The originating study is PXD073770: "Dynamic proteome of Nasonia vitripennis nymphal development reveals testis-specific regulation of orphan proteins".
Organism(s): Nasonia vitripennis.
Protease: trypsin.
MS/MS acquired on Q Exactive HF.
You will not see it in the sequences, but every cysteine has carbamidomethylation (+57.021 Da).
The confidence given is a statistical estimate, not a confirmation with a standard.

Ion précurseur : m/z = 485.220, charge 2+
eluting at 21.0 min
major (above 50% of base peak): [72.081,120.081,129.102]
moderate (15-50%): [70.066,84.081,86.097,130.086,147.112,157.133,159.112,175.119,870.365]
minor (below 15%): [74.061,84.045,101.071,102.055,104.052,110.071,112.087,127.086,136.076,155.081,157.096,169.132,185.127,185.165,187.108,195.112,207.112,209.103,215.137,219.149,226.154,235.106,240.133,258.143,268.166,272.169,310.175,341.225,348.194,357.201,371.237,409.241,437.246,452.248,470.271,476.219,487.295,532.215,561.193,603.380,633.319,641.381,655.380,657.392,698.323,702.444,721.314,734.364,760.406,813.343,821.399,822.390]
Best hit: VGDCEVYK
Certainty: confident, 99%
Modified residues: only the fixed ones | Intensity explained: 45% | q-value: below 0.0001 | Observed mass: 968.425 Da | Residues whose order the peaks leave open: C4-E5
Identified fragments:
129.102: a2
72.081: imm. V
84.081: imm. K-NH3
147.112: y1
870.365: y7
130.086: y1-NH3
102.055: imm. E
157.096: b2
310.175: y2
136.076: imm. Y
84.045: imm. E-H2O
476.219: precursor-H2O^2+
698.323: y5
813.343: y6
561.193: b5
409.241: y3